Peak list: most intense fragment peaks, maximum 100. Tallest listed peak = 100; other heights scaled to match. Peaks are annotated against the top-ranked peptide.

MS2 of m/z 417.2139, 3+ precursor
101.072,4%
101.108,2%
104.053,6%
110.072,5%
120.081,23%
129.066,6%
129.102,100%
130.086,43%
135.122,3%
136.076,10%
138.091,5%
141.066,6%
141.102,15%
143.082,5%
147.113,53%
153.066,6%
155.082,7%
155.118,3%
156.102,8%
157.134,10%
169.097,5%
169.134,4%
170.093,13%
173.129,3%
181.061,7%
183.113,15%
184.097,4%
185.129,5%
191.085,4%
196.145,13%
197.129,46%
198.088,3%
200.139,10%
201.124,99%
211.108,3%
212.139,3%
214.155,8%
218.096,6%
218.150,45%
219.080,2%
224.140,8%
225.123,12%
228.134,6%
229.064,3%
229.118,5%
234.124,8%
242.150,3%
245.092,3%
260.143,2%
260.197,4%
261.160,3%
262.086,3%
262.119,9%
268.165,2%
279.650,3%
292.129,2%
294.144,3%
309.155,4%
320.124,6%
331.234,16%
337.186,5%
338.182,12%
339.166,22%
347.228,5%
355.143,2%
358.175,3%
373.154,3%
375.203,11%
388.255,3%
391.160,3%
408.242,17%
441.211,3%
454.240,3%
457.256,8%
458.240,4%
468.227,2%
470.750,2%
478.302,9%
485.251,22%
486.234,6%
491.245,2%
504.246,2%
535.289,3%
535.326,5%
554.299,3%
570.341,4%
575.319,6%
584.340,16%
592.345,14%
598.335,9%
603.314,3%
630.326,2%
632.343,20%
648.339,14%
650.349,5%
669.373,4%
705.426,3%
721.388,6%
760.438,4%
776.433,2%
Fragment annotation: 101.108: imm(K); 104.053: imm(M); 129.102: y1-H2O; 130.086: y1-NH3; 147.113: y1; 201.124: a2; 211.108: b2-H2O; 229.118: b2; 260.197: y2; 347.228: y3; 358.175: b6^2; 373.154: internal PGMS; 454.240: y8^2; 535.289: y5; 632.343: y6; 760.438: y7
Proposed peptides:
#1 DLNM[+15.9949]KPGMSLK - low, 55%
#2 DLNMKPGM[+15.9949]SLK - very low, 35%
#3 DLNMKP[+15.9949]GMSLK - very low, 10%
The site of the modification is ambiguous.
Taxon: Mus musculus; Observed mass: 1248.620 Da

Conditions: Taxon: Mus musculus. The study measures protein turnover and expression of intestinal epithelial cell proteins in mice by in vivo stable isotope labelling over time. Five intestinal segments are compared, and germ-free mice are compared with conventionally raised mice. Digested with trypsin. Fragmentation used: HCD.